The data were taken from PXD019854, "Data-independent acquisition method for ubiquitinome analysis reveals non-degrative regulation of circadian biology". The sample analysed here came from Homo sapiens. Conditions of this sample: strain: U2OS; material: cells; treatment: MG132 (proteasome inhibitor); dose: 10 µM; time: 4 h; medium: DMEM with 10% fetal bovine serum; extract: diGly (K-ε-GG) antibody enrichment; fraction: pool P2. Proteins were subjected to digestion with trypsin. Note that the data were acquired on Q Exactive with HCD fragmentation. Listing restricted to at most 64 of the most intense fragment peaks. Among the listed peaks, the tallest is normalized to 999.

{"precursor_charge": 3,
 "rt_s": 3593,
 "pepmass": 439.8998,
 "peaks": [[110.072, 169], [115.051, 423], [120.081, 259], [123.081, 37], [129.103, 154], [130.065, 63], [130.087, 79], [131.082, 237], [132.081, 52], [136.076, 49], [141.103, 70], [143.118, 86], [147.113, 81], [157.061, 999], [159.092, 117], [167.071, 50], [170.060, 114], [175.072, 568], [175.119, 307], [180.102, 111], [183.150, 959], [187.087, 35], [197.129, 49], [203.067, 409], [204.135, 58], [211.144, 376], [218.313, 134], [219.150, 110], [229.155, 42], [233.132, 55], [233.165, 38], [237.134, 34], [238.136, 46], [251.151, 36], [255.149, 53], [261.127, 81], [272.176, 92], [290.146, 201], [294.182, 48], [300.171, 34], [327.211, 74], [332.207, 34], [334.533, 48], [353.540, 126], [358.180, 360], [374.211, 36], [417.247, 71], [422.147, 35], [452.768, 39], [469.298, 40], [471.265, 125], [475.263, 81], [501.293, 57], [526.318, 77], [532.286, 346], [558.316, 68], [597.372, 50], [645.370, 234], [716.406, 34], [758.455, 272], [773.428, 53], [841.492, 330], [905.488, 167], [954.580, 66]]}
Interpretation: SDPIM[Oxidation]LLK[GG]DR
Posterior probability: 99%
Modifications: oxidation on M5 and a diglycine remnant of ubiquitin on K8 | Elemental formula: C55H96N16O19S | Monoisotopic mass: 1316.6758 Da | Matched intensity: 37% | Order taken from the database: S1-D2, P3-I4
Identified fragments: a2+ at 175.072, y1+ at 175.119, b2+ at 203.067, y2+ at 290.146, PIM[Oxidation] internal at 358.180, IM[Oxidation]L internal at 374.211, PIM[Oxidation]L internal at 471.265, y8-CH4SO++ at 526.318, y3+ at 532.286, y8++ at 558.316, y4+ at 645.370, y5+ at 758.455, y6-CH4SO+ at 841.492, y6+ at 905.488, y7-CH4SO+ at 954.580